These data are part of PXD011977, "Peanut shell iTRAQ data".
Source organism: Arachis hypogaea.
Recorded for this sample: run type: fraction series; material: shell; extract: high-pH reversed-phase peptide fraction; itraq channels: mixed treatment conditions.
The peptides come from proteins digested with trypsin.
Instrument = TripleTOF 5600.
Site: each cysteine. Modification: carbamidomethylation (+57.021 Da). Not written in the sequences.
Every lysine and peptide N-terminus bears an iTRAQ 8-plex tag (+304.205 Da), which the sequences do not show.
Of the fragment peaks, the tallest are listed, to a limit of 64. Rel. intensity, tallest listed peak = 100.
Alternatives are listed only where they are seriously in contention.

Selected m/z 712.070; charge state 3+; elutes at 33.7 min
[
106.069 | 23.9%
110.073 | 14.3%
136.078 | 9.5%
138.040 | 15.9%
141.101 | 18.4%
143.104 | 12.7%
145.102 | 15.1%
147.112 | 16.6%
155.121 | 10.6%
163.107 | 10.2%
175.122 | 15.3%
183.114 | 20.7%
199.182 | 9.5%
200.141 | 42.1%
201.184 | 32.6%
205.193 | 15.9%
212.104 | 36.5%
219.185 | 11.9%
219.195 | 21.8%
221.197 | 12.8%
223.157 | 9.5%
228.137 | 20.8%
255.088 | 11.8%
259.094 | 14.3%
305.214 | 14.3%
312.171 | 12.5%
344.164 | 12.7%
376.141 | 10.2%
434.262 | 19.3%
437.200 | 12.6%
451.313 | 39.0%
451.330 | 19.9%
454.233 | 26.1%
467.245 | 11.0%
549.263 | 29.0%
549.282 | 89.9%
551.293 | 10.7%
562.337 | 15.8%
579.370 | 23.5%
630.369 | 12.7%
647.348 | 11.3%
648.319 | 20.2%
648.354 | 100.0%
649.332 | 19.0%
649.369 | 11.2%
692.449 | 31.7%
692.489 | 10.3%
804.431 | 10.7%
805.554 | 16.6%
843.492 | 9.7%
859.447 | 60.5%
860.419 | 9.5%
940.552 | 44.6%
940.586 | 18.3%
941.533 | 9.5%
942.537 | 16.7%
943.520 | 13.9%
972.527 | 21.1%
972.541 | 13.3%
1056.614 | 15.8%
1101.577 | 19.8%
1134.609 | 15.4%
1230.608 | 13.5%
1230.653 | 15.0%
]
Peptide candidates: {"EDVPNLEEVIIQK": 0.99}
Molecular formula: C81[13C]14H160N22[15N]2O30
Theoretical neutral mass: 2133.2143 Da
Bonds covered: 11 of 12
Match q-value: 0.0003
Neutral mass: 2133.188 Da
Labelled peaks: intact tag at 305.21; b1 at 434.26; y1 at 451.31; int PNLE at 454.23; b2 at 549.28; y2 at 579.37; b3 at 648.35; y3 at 692.45; y4 at 805.55; b5 at 859.45; b6 at 972.53; b7 at 1101.58; b8 at 1230.61